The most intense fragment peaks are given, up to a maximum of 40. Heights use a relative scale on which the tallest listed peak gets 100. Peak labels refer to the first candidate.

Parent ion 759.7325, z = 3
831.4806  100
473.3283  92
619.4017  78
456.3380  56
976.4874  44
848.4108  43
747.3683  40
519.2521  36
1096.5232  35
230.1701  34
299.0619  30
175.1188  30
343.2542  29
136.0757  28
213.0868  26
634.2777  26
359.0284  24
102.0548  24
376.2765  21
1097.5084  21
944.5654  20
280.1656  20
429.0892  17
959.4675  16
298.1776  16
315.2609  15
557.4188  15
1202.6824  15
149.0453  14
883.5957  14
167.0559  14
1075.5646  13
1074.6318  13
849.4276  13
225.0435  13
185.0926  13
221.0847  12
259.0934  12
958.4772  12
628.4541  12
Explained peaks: 102.0548 = imm. E, 136.0757 = imm. Y, 175.1188 = y1, 185.0926 = int(PD-CO), 213.0868 = int(PD), 230.1701 = whole tag, 259.0934 = int(EE), 315.2609 = a1, 343.2542 = b1, 456.3380 = b2, 519.2521 = y4, 619.4017 = b3, 634.2777 = y5, 747.3683 = y6, 831.4806 = b5, 848.4108 = y7, 944.5654 = b6
First choice: [+229.1629]-ILYPDLEEVQTLDNTER (high)
PTMs: a TMT 6/10/11-plex tag on the N-terminus; Formula: C97[13C]4H162N23[15N]O35; Error: +0.8 ppm; Bond coverage: 10 of 16; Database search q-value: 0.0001; Protein's organism: Rattus norvegicus; Observed mass: 2276.176 Da

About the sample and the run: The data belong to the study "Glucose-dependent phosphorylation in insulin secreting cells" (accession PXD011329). The sample is from Rattus norvegicus. Sample conditions: strain: INS-1E; material: cell lysate; medium: Krebs-Ringer bicarbonate HEPES buffer; multiplexed conditions: high glucose 16.7 mM and low glucose 2.5 mM at 5, 30 and 60 min. Protease for the digest: trypsin. Acquisition instrument: LTQ Orbitrap Elite.